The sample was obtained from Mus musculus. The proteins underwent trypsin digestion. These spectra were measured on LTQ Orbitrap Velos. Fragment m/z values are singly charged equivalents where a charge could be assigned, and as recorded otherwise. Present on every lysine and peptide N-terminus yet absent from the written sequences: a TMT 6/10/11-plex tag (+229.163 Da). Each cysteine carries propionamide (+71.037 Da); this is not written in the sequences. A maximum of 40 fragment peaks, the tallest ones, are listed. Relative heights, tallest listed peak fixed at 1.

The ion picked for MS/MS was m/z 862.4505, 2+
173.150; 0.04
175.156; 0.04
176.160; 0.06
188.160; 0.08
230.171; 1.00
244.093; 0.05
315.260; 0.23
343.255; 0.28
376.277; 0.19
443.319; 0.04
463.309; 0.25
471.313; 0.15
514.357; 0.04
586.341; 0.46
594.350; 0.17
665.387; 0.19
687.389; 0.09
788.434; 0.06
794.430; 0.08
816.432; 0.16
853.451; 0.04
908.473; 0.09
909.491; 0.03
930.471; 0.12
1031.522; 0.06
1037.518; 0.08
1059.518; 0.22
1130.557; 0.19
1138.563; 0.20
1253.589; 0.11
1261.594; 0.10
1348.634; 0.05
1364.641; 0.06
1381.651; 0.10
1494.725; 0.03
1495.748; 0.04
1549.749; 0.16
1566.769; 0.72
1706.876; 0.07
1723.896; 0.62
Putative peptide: LQDTENEAMSK (very high)
PTMs: only the fixed ones; Chemical formula: C66[13C]8H124N16[15N]2O26S; Calculated mass: 1722.8864 Da; Error: +0.0 ppm; Matched intensity: 80%; Backbone bonds with an ion: 10 of 10; Source protein: Formin-like protein 2 (Fmnl2, A2APV2); Stretches of unproven order: none
Fragment assignments: 230.171 intact tag | 244.093 internal QD | 315.260 a1+ | 343.255 b1+ | 376.277 y1+ | 443.319 a2+ | 463.309 y2+ | 471.313 b2+ | 586.341 b3+ | 594.350 y3+ | 665.387 y4+ | 687.389 b4+ | 788.434 a5+ | 794.430 y5+ | 816.432 b5+ | 853.451 precursor-H2O++ | 908.473 y6+ | 930.471 b6+ | 1031.522 a7+ | 1037.518 y7+ | 1059.518 b7+ | 1130.557 b8+ | 1138.563 y8+ | 1253.589 y9+ | 1261.594 b9+ | 1348.634 b10+ | 1381.651 y10+ | 1723.896 precursor+